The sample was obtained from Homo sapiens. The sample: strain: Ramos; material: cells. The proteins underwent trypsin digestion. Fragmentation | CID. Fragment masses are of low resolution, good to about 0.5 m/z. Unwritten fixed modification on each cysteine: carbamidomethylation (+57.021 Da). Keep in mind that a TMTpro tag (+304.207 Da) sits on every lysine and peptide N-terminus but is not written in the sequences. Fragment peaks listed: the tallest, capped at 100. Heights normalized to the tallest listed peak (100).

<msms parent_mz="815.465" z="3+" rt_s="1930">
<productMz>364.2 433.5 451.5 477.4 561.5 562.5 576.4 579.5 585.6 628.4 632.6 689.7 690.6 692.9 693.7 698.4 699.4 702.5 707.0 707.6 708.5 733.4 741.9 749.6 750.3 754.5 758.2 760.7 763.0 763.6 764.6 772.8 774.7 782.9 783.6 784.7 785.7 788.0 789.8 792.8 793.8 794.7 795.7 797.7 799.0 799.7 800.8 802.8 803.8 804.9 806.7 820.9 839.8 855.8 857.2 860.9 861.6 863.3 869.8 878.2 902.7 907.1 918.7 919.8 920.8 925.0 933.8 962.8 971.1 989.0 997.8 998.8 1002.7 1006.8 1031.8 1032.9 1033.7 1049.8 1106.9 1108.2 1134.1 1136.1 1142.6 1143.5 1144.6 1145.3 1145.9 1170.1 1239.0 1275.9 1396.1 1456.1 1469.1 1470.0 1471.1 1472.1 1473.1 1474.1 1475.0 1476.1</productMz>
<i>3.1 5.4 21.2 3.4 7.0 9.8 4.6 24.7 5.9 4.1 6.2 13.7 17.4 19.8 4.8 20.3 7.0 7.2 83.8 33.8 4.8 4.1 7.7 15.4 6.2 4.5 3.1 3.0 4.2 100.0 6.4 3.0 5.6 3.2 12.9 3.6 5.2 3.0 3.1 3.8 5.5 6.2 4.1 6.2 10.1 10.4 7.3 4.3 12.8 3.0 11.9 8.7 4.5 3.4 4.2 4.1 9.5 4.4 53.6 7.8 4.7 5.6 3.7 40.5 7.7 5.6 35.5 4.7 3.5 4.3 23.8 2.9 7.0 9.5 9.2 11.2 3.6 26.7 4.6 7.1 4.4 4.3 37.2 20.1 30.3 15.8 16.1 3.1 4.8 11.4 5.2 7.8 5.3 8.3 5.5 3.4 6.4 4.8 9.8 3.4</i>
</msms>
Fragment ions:
ion	m/z
y(1) +K	451.5
y(2) +Q	579.5
y(3) +Q	707.6
y(4) +L	820.9
y(5) +V	919.8
y(6) +L	1032.9
y(9) +PEH	1396.1
y(11)²⁺ +TS	792.8
y(15)²⁺	1006.8
b(3) +QAQ	632.6
b(5) +TQ	861.6
b(7) +TS	1049.8
b(9) +PE	1275.9
b(10)²⁺ +H	707.0
b(11)²⁺ +L	763.6
b(13)²⁺ +VL	869.8
b(14)²⁺ +Q	933.8
y(2)-NH3	562.5
y(3)-NH3	690.6
y(11)-H2O²⁺	783.6
b(7)-H2O	1031.8
y(9)-H2O²⁺ or y(3)-H2O	689.7
b(15)²⁺ or y(15)-H2O²⁺	997.8
y(3)+i	708.5
y(5)+i	920.8
y(6)+i	1033.7
Call: QAQTQTSPEHLVLQQK
ID confidence: 0.99
Other contenders: none close
Theoretical neutral mass: 2443.3680 Da; Matched intensity: 53%; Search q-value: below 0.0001; Source protein: Cip1-interacting zinc finger protein (CIZ1, Q9ULV3)